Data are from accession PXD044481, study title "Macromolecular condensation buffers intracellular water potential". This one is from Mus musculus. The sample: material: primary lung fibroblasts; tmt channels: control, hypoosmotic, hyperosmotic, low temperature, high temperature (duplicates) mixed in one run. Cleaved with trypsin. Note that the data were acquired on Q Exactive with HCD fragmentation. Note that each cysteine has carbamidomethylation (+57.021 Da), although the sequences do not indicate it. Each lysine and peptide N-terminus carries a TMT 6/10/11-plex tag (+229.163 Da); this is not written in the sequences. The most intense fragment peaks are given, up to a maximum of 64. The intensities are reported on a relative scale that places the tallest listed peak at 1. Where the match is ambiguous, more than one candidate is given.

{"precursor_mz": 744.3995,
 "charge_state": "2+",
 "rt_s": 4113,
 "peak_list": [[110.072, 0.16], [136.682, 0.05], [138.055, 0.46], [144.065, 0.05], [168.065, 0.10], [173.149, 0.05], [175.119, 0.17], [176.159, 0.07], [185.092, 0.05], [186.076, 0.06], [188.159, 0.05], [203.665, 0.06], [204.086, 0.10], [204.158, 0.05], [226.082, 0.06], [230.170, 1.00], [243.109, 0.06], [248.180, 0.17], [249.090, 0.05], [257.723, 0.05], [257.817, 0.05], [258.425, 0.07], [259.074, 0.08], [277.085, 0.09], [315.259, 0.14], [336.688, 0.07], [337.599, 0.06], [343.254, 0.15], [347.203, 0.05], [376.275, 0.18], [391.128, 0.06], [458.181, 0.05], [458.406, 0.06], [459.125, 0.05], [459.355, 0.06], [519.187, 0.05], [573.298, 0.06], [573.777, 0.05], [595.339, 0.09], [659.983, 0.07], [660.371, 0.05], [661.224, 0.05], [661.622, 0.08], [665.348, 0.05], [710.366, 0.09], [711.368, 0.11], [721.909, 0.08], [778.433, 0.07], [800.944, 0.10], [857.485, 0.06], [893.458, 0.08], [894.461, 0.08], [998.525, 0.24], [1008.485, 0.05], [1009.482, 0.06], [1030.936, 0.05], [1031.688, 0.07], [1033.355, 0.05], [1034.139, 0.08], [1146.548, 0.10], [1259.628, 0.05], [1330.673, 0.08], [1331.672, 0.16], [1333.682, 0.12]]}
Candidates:
* LHDDLCEK, almost certain
PTMs: only the fixed ones
Monoisotopic mass: 1486.7856 Da
Mass error: -0.7 ppm
Explained intensity: 35%
Cleavages seen: 6 of 7
Protein's organism: Mus musculus
Neutral mass: 1486.784 Da
Peaks accounted for: 110.072 = immonium H, 230.170 = intact tag, 315.259 = a1, 343.254 = b1, 376.275 = y1, 595.339 = b3, 665.348 = y3, 710.366 = b4, 778.433 = y4, 893.458 = y5, 894.461 = y5 M+1, 1008.485 = y6, 1009.482 = y6 M+1